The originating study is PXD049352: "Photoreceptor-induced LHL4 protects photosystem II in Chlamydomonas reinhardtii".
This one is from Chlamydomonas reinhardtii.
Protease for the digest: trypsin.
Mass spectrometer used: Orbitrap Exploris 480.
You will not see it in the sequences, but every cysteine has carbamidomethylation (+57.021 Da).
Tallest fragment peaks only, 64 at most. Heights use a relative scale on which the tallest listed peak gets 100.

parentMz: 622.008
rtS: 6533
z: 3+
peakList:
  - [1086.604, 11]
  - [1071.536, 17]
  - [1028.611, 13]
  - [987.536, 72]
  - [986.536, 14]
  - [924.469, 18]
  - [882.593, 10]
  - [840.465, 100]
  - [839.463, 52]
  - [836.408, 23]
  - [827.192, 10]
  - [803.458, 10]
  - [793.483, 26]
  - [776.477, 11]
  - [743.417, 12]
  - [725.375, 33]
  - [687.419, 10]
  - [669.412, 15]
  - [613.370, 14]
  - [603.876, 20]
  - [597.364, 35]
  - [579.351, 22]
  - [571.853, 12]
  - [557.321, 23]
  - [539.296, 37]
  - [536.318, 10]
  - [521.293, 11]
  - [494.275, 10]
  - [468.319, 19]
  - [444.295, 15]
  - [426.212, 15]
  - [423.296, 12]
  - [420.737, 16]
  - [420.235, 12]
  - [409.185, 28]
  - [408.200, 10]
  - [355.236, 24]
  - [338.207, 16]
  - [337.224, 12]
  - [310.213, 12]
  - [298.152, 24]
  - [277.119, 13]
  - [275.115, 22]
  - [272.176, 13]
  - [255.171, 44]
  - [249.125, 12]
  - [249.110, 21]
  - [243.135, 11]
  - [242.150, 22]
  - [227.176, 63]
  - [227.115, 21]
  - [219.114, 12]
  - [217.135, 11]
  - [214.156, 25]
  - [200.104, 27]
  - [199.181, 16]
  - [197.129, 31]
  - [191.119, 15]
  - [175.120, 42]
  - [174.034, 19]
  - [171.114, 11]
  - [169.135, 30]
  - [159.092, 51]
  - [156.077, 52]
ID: QILIEPVFAQWIQAAH - 0.99
Elemental formula: C89H134N22O22; Calculated mass: 1863.0043 Da; Backbone bonds with an ion: 12 of 15; Species: Chlamydomonas reinhardtii; Measured neutral mass: 1863.002 Da; Residues whose order the peaks leave open: Q1-I2, P6-V7, A9-Q10
Fragment annotation: 156.08: y1, 227.12: y2, 298.15: y3, 426.21: y4, 539.30: y5, 725.38: y6, 924.47: y8, 1071.54: y9, 242.15: b2, 355.24: b3, 468.32: b4, 597.36: b5, 793.48: b7, 408.20: y4-H2O, 409.19: y4-NH3, 836.41: y7-NH3, 337.22: b3-H2O, 338.21: b3-NH3, 579.35: b5-H2O, 214.16: a2, 159.09: immonium W